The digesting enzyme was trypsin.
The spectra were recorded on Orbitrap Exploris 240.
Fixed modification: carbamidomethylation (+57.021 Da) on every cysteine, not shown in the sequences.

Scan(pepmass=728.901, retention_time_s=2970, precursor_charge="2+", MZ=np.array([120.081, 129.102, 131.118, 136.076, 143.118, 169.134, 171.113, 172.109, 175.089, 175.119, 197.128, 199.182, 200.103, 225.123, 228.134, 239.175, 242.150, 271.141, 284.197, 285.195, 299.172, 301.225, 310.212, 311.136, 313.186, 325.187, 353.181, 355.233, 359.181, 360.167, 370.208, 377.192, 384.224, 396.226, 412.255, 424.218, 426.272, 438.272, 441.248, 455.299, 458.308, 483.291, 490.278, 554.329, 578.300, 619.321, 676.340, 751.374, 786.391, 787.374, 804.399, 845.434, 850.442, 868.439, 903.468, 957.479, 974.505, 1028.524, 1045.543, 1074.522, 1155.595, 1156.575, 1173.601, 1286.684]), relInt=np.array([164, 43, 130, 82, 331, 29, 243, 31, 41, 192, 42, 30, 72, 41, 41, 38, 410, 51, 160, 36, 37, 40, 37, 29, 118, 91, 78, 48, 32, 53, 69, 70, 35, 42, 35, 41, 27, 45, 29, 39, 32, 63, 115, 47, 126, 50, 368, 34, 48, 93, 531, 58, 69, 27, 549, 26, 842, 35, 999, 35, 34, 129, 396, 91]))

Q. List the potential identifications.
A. GILQAAVQGELW(ox)R (strong)

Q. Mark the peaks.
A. y1 (175.119); y2 (377.192); y3 (490.278); y4 (619.321); y5 (676.340); y6 (804.399); y7 (903.468); y8 (974.505); y9 (1045.543); y10 (1173.601); y11 (1286.684); b2 (171.113); b3 (284.197); b4 (412.255); b5 (483.291); b6 (554.329); y2-18 (359.181); y2-17 (360.167); y6-18 (786.391); y6-17 (787.374); y8-17 (957.479); y9-17 (1028.524); y10-18 (1155.595); y10-17 (1156.575); y10-18^2 (578.300); a2 (143.118); a5 (455.299); int. QA-28 (172.109); int. QA (200.103); int. VQ (228.134); int. LQ (242.150); int. QAA (271.141); int. AVQ (299.172); int. LQA (313.186); int. ILQ (355.233); int. QAAV (370.208); int. LQAA (384.224); int. ILQA (426.272)

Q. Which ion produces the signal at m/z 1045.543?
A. It is y9 at m/z 1045.543: the last 9 residues (AAVQGELWR), charge 1+.

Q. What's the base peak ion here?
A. The signal at m/z 1045.543 is annotated y9: the last 9 residues (AAVQGELWR), charge 1+.